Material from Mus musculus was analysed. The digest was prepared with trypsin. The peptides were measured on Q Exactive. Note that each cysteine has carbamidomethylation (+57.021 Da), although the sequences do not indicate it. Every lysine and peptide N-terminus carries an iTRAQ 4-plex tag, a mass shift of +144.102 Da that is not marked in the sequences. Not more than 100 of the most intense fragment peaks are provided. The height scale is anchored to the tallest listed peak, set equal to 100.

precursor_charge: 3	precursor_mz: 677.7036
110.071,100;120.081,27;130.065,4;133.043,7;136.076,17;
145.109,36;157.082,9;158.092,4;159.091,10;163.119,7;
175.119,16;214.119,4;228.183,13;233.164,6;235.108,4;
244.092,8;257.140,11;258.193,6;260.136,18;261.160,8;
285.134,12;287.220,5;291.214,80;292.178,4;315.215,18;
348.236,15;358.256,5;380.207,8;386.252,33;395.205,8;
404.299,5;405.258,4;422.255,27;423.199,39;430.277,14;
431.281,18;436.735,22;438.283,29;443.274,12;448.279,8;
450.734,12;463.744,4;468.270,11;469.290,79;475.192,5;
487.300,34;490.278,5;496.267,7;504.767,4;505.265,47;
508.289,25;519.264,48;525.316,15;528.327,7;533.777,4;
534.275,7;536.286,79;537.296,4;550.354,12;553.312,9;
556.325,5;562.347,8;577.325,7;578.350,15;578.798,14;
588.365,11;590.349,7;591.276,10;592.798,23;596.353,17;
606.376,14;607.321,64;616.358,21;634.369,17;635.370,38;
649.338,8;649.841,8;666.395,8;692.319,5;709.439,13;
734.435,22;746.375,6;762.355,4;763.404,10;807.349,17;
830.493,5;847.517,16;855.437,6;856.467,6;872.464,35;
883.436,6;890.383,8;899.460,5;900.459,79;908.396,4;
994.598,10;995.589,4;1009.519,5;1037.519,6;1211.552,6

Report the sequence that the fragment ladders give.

The 3+ precursor at m/z 677.7036 corresponds to a neutral mass of 2030.089 Da.

y ions read from the C-terminal end; the starting point is water plus a proton (19.018):
y1 291.214: +272.196 = K(+144.10)
y2 422.255: +131.041 = M
y4 635.370: +213.115 = possibly G + R, or N + V (order not shown)
y5 734.435: +99.065 = V
y6 847.517: +113.082 = L/I
y7 994.598: +147.081 = F
Subtracting the last y ion from MH+: 1036.50 = unidentified residues

b ions, from the N-terminus, starting at a proton (1.007):
b1 292.178: +291.171 = F with the terminal +144.10
b2 448.279: +156.101 = R
b3 577.325: +129.046 = E
b4 763.404: +186.079 = W
b5 900.459: +137.055 = H
b6 1037.519: +137.060 = H

So far the sequence reads FREWHHFLV(213.115 Da)MK, with masses in place of the unread parts. L = Leu or Ile.

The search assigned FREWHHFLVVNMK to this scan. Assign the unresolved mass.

213.115 Da is VN, whose residues add up to 213.111.
The peptide's calculated mass is 2030.092 Da.

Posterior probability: 99%
Annotation: y1 (291.214), y2 (422.255), y4 (635.370), y5 (734.435), y6 (847.517), y7 (994.598), b1 (292.178), b2 (448.279), b3 (577.325), b4 (763.404), b5 (900.459), b5++ (450.734), b6 (1037.519), b6++ (519.264), b7++ (592.798), b8++ (649.338), y3-NH3++ (260.136), y6-NH3 (830.493), b4-NH3 (746.375), b5-NH3 (883.436), a5 (872.464), a6 (1009.519), immonium H (110.071), immonium F (120.081), immonium W (159.091), intact tag (145.109), b8++ isotope (649.841)